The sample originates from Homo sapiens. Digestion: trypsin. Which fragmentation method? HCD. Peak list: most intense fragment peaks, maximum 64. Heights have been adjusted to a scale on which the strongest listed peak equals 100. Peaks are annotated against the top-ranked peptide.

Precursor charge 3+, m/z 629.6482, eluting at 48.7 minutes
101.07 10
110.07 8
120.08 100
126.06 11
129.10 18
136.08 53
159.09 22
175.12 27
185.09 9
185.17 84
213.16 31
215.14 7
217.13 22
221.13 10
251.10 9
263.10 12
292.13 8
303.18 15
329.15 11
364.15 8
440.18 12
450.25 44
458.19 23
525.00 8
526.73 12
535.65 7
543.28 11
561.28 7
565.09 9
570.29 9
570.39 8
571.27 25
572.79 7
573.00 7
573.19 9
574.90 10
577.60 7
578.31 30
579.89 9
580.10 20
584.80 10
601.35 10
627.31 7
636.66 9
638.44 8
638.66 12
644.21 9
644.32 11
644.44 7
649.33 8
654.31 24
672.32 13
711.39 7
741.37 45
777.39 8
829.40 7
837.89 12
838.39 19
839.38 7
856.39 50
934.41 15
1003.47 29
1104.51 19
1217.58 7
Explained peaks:
101.07 immonium Q
120.08 immonium F
136.08 immonium Y
175.12 y1+
185.09 PS internal
185.17 a2+
213.16 b2+
215.14 LT internal
263.10 FD internal
292.13 YQ internal
303.18 y2+
329.15 PSGS internal
364.15 TFD internal
450.25 y3+
458.19 PSGSE internal
561.28 y4-NH3+
571.27 PSGSEL internal
578.31 y4+
741.37 y5+
837.89 y14++
838.39 y6-H2O+
856.39 y6+
1003.47 y7+
1104.51 y8+
Peptide: LVPSGSELTFDYQFQR
Posterior probability: 99%
Error: +0.9 ppm; From protein: Histone-lysine N-methyltransferase SETD2 (SETD2, Q9BYW2); Residues: 1655-1670; Protein's organism: Homo sapiens